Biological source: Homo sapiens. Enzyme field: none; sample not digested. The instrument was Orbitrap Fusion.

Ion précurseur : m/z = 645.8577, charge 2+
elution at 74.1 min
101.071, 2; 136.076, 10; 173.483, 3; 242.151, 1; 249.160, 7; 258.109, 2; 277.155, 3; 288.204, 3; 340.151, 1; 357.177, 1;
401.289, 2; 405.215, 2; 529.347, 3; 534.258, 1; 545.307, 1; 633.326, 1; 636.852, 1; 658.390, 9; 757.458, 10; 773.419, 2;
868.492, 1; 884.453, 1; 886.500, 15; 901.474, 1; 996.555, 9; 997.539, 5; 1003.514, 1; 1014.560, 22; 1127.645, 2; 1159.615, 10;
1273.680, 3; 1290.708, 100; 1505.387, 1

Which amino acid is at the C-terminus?
The residue is leucine or isoleucine (L/I).

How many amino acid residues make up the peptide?
10 amino acid residues.

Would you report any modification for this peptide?
No, nothing to report.

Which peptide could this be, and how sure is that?
YLQEVEQLRL (confident, 99%)

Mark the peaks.
288.204 y2+, 401.289 y3+, 529.347 y4+, 658.390 y5+, 757.458 y6+, 886.500 y7+, 1014.560 y8+, 1127.645 y9+, 277.155 b2+, 405.215 b3+, 534.258 b4+, 633.326 b5+, 1003.514 b8+, 1159.615 b9+, 868.492 y7-H2O+, 996.555 y8-H2O+, 997.539 y8-NH3+, 249.160 a2+, 636.852 p-H2O++, 1290.708 p+, 242.151 internal LQ, 258.109 internal QE, 357.177 internal QEV, 101.071 immonium Q, 136.076 immonium Y

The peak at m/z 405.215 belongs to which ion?
m/z 405.215 is labelled b3+, which refers to the first 3 residues (YLQ), charge 1+.

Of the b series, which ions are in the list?
b2, b3, b4, b5, b8 and b9.

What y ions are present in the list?
y2, y3, y4, y5, y6, y7, y8 and y9.